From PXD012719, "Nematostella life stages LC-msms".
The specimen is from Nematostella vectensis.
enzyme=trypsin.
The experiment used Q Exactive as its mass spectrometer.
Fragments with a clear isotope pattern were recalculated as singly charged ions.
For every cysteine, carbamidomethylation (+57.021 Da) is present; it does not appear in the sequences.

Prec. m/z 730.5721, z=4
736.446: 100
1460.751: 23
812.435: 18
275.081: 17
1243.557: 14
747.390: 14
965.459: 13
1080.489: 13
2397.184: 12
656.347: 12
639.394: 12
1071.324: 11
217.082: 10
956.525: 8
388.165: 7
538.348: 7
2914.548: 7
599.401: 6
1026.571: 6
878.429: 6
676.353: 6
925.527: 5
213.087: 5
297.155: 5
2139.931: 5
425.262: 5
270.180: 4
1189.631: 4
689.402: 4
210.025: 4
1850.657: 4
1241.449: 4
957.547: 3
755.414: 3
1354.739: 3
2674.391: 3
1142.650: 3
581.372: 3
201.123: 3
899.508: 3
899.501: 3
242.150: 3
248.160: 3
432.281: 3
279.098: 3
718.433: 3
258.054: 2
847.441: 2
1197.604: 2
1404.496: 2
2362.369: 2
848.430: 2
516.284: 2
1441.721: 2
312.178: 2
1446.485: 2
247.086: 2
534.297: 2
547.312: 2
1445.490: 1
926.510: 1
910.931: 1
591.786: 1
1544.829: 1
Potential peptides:
- NCIQTYPEHCSDDDDLGYPTIIRH: 90%
Modifications: only the fixed ones
Chemical formula: C123H183N35O44S2
Mass error: -0.2 ppm
Bond coverage: 11 of 23
Protein's organism: Nematostella vectensis
Precursor neutral mass: 2918.259 Da
Order taken from the database: N1-C2, Q4-Y6, P7-D15, R23-H24
What each peak is:
ion	m/z
y2+	312.18
y3+	425.26
y4+	538.35
y5+	639.39
y6+	736.45
y7+	899.51
y8+	956.53
y18+	2139.93
b2+	275.08
b3+	388.17
b15+	1850.66
y6-H2O+	718.43
b2-NH3+	258.05
a2+	247.09
int(PTIIR)	581.37